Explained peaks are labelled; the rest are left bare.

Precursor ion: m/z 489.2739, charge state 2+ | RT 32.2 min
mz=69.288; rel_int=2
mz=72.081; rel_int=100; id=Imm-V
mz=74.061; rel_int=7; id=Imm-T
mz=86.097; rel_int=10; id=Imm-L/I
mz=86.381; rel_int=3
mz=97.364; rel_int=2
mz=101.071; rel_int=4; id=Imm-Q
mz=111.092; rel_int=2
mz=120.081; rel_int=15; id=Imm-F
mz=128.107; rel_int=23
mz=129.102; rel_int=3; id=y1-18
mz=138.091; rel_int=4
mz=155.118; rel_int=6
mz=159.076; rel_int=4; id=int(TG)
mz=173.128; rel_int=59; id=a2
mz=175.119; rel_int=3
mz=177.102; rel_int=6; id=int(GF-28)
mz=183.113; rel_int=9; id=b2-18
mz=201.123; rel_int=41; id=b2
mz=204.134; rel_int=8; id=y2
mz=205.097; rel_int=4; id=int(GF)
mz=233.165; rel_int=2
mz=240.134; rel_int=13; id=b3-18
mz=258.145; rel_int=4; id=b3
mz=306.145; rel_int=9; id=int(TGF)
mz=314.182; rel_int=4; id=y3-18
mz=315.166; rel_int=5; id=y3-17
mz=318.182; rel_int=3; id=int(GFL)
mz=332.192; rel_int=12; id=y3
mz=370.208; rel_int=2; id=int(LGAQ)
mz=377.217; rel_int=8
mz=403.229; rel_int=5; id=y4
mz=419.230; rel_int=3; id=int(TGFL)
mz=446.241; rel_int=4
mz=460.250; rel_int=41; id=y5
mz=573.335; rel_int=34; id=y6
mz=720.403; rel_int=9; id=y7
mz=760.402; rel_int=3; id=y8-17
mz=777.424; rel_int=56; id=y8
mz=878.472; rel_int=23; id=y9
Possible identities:
- VTGFLGAQGK | 0.99
Mods: none; Formula: C44H72N12O13; Matched intensity: 89%; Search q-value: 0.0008; Protein match: Transcription termination/antitermination protein NusG (nusG, A1B010); Protein positions: 85-94; Measured neutral mass: 976.533 Da

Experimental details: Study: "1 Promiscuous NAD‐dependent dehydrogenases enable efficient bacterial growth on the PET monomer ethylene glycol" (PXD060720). The biological source of the sample is Paracoccus denitrificans SD1. Sample conditions: material: cells. Peptides were produced with trypsin as the protease. Tandem mass spectra were obtained on Orbitrap Exploris 480 by means of HCD fragmentation.